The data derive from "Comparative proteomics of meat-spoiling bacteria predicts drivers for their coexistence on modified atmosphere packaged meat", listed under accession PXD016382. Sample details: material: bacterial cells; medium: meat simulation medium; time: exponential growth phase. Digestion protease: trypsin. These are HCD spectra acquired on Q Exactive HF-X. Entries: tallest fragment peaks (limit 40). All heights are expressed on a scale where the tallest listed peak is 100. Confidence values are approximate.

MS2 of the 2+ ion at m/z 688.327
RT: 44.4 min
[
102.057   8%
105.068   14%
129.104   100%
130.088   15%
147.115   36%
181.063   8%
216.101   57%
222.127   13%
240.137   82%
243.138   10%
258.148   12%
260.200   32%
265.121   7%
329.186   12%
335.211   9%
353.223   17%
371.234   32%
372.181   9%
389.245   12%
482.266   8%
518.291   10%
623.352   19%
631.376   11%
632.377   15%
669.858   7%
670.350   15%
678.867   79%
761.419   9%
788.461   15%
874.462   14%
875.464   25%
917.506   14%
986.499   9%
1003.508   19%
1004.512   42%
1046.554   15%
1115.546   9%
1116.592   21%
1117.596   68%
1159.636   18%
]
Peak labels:
265.121,a2
Peptide: YEGDQLFYQGR (about even, 60%)